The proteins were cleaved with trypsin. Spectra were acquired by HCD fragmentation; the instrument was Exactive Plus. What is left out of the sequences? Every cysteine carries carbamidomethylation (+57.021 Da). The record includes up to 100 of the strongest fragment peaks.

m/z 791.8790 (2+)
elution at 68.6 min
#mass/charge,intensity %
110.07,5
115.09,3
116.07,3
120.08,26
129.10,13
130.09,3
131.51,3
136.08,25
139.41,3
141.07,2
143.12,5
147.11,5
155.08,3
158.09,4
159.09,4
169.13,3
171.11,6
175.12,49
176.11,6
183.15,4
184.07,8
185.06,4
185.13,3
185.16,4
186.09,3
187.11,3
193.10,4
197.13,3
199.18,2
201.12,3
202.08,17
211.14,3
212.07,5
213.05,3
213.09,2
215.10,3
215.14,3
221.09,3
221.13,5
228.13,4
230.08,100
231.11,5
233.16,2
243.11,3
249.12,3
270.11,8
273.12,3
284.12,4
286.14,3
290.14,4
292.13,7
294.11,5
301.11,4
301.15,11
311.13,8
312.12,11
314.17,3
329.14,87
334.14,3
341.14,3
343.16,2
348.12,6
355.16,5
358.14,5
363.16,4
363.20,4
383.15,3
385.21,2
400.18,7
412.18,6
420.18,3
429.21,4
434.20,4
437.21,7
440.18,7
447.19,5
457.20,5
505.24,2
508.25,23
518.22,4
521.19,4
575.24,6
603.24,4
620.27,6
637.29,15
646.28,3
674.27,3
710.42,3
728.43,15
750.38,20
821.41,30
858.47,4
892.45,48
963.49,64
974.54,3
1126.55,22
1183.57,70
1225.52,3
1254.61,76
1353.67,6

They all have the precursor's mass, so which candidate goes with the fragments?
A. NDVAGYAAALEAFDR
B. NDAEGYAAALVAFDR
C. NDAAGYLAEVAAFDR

Selected: A, NDVAGYAAALEAFDR. In terms of matched b and y ions, the counts are 18 for A, 7 for B and 7 for C.

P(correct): 99%
Labelled peaks: 120.08 [immonium F], 136.08 [immonium Y], 143.12 [internal VA-CO], 158.09 [y_1-NH3], 171.11 [internal VA], 175.12 [y_1], 185.13 [internal AL], 187.11 [internal DV-CO], 193.10 [internal GY-CO], 202.08 [a_2], 212.07 [b_2-H2O], 213.05 [b_2-NH3], 215.10 [internal DV], 221.09 [internal GY], 228.13 [internal VAG], 230.08 [b_2], 273.12 [y_2-NH3], 286.14 [internal DVA], 290.14 [y_2], 292.13 [internal AGY], 301.15 [a_3], 311.13 [b_3-H2O], 312.12 [b_3-NH3], 314.17 [internal ALE], 329.14 [b_3], 334.14 [internal AFD], 343.16 [internal DVAG], 363.16 [internal AGYA], 383.15 [b_4-NH3], 385.21 [internal AALE], 400.18 [b_4], 420.18 [y_3-NH3], 429.21 [a_5], 437.21 [y_3], 440.18 [b_5-NH3], 457.20 [b_5], 508.25 [y_4], 603.24 [b_6-NH3], 620.27 [b_6], 637.29 [y_5], 674.27 [b_7-NH3], 750.38 [y_6], 821.41 [y_7], 892.45 [y_8], 963.49 [y_9], 1126.55 [y_10], 1183.57 [y_11], 1254.61 [y_12], 1353.67 [y_13]